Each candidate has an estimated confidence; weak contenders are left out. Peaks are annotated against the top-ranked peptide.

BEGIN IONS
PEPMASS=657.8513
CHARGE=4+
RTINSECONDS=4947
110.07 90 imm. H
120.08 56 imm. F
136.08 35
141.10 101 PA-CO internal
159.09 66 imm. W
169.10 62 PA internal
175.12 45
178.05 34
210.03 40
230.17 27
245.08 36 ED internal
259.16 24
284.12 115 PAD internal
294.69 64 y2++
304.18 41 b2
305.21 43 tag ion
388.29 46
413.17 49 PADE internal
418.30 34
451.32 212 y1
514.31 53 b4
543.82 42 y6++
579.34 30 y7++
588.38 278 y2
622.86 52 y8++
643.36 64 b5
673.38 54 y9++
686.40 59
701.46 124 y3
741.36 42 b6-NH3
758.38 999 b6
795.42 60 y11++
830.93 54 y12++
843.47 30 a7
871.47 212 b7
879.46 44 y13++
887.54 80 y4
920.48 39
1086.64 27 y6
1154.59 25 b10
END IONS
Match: RFPLEDIPADETSAAQWLHK(tmtpro) (99%)
PTMs: a TMTpro tag on K20 | Chemical formula: C113[13C]7H183N29[15N]2O35 | Monoisotopic mass: 2627.3668 Da | Precursor error: +3.5 ppm | Backbone bonds with an ion: 16 of 19 | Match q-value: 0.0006 | Protein: 1-acyl-sn-glycerol-3-phosphate acyltransferase gamma (Agpat3, Q9D517) | Protein positions: 257-276 | Measured neutral mass: 2627.376 Da

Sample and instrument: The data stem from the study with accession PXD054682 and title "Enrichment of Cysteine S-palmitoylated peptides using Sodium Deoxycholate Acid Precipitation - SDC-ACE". Organisms in this study: Acyrthosiphon pisum and Mus musculus. The study introduces SDC-ACE, an enrichment method for S-palmitoylated peptides based on their co-precipitation with sodium deoxycholate under acidic conditions. It is applied to mouse brain, to six mouse tissues compared by TMTpro labelling, and to brains of diabetic db/db mice versus wild type. Sample conditions: material: tissue membrane protein fraction (pooled TMT mix of six tissues); tmt channels: kidney, heart, brain, liver, brown adipose tissue, white adipose tissue (2 replicates each), tissue mixture; extract: SDC-ACE enriched de-palmitoylated peptides; method: TMTpro labelling, high pH RP fractionation, Orbitrap Exploris 480, HCD; fraction: high pH fraction 04. Peptides were produced with trypsin as the protease. How were the ions fragmented? By HCD.